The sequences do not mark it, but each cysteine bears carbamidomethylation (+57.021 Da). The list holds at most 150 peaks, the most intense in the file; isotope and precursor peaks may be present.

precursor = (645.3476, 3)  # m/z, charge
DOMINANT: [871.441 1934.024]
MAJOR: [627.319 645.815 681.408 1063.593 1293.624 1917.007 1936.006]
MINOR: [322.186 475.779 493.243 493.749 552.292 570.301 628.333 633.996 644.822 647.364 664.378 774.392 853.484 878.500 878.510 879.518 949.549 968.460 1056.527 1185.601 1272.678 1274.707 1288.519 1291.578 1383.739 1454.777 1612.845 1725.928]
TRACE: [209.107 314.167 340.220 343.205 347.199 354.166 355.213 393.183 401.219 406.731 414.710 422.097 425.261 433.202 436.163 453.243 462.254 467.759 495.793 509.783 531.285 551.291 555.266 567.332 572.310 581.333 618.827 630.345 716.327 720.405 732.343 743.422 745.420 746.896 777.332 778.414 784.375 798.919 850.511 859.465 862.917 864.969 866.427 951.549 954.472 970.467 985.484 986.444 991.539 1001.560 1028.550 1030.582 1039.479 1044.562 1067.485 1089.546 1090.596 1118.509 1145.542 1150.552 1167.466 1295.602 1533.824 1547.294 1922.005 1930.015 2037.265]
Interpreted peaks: 355.213 y3 +HAK; 570.301 y6 +GAS; 627.319 y7 +G; 314.167 y7^2; 774.392 y8 +F; 871.441 y9 +P; 985.484 y10 +N; 493.243 y10^2; 1056.527 y11 +A; 1383.739 y13 +LK(hib); 1454.777 y14 +A; 778.414 y15^2 +T; 1612.845 y16 +G; 1725.928 y17 +L; 209.107 b2 +AH; 322.186 b3 +L; 551.291 b6 +GTA; 664.378 b7 +L; 878.510 b8 +K(hib); 949.549 b9 +A; 1063.593 b10 +N; 746.896 b15^2; 552.292 y6-H2O; 968.460 y10-NH3; 1039.479 y11-NH3; 462.254 b5-H2O; 572.310 b11-NH3^2; 850.511 a8; 1934.024 precursor; 493.749 y10^2 iso1; 879.518 b8 iso1
Putative peptide: AHLGTALK(hib)ANPFGGASHAK
Confidence: 90%
Not ruled out: none close
Precursor mass error: +2.1 ppm
Source protein: Small ribosomal subunit protein uS12 (Rps23, P62267)
Position in protein: 30-48
Residues the ladder does not order: A1-H2, G14-A15, H17-K19

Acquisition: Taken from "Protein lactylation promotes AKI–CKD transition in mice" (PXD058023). Sample from Mus musculus. Conditions of this sample: material: kidney. The sample was digested using trypsin. Data were collected on timsTOF Pro. Fragment peaks have been charge-reduced to 1+ wherever their charge could be determined.